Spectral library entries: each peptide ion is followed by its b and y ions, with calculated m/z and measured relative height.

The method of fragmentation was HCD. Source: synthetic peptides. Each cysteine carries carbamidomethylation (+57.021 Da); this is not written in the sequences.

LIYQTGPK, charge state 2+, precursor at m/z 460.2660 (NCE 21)
147.113	76	y1
227.175	352	b2
244.166	30	y2
347.182	62	y6++
402.235	28	y4
530.293	56	y5
693.357	999	y6
806.441	78	y7

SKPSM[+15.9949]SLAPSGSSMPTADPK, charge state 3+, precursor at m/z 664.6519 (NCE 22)
147.113	18	y1
216.134	140	b2
244.166	532	y2
313.187	11	b3
314.669	157	y6++
359.193	32	y3
374.189	41	b7++
380.189	34	y7++
409.707	97	b8++
423.705	12	y8++
458.234	38	b9++
467.221	14	y9++
495.732	13	y10++
501.750	48	b10++
530.261	45	b11++
573.777	81	b12++
587.774	967	y12++
617.293	120	b13++
623.293	111	y13++
628.330	999	y6
634.286	30	b6
682.813	131	b14++
747.371	104	b7
759.371	156	y7
818.408	687	b8
846.403	122	y8
874.895	111	b18++
888.911	102	y18++
933.435	73	y9
990.456	101	y10
1002.492	29	b10
1059.514	47	b11
1077.488	87	y11
1174.541	143	y12
1233.578	22	b13
1364.618	77	b14

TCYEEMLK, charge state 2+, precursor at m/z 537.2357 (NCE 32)
147.113	222	y1
260.197	187	y2
262.086	426	b2
391.237	172	y3
406.697	8	y6++
425.149	26	b3
486.712	166	y7++
520.280	194	y4
554.192	40	b4
649.323	311	y5
683.234	21	b5
812.386	999	y6
814.275	8	b6
972.417	155	y7

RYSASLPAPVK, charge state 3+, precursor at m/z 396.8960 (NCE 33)
147.113	300	y1
172.121	7	y3++
246.181	114	y2
256.166	321	y5++
312.708	2	y6++
320.172	40	b2
343.234	999	y3
407.204	129	b3
414.271	255	y4
478.241	216	b4
511.324	619	y5
565.273	887	b5
624.408	15	y6
678.357	104	b6
711.440	6	y7
846.447	3	b8

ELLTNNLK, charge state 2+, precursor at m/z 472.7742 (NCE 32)
147.113	172	y1
243.134	181	b2
260.197	87	y2
295.169	12	y5++
351.711	57	y6++
356.218	12	b3
374.240	127	y3
488.283	346	y4
589.330	999	y5
702.414	586	y6
798.436	5	b7
815.499	25	y7

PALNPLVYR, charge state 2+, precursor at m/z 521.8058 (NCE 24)
169.097	834	b2
175.119	176	y1
282.181	374	b3
338.182	112	y2
396.224	539	b4
437.251	523	y3
493.277	137	b5
647.388	999	y5
761.430	297	y6
874.515	405	y7
945.552	192	y8

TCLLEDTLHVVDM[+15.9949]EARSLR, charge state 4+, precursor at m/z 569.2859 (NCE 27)
175.119	39	y1
262.086	434	b2
301.690	77	y5++
375.170	141	b3
439.729	67	y7++
443.563	92	y11+++
488.254	46	b4
514.940	73	y13+++
546.777	90	y9++
553.282	91	y14+++
596.297	437	y15+++
633.991	771	y16+++
664.841	168	y11++
671.686	999	y17+++
721.383	75	y12++
725.030	35	y18+++
771.906	75	y13++
829.420	150	y14++
893.941	320	y15++
950.483	92	y16++

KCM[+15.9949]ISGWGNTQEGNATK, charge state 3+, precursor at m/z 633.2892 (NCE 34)
147.113	325	y1
248.160	334	y2
289.133	91	b2
318.646	49	b5++
319.198	219	y3
374.185	37	y7++
424.709	35	y8++
433.241	88	y4
436.168	134	b3
468.707	36	b8++
490.262	737	y5
549.252	237	b4
576.252	173	b10++
619.305	999	y6
631.792	28	y12++
636.284	206	b5
693.306	492	b6
731.850	55	y14++
747.363	439	y7
848.411	338	y8
879.385	284	b7
936.407	210	b8
962.454	129	y9
1019.475	220	y10
1050.450	165	b9

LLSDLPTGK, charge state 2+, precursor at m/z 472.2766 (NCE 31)
147.113	114	y1
204.134	43	y2
227.175	272	b2
402.235	461	y4
415.735	20	y8++
429.234	24	b4
515.319	234	y5
630.346	94	y6
717.378	999	y7
830.462	168	y8

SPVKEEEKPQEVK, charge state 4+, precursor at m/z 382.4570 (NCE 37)
147.113	641	y1
185.092	114	b2
246.181	373	y2
300.671	94	y5++
375.224	157	y3
415.222	62	y10+++
503.282	73	y4
558.283	86	y9++
600.335	999	y5
622.330	75	y10++
728.430	123	y6
857.473	92	y7
986.515	71	y8
1115.558	80	y9

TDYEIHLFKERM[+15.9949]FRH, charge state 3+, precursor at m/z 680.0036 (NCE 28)
156.077	666	y1
217.082	446	b2
380.145	198	b3
381.695	105	y5++
509.188	357	b4
583.798	211	y8++
640.340	434	y9++
708.870	999	y10++
765.412	529	y11++
829.933	624	y12++
911.464	944	y13++
968.978	162	y14++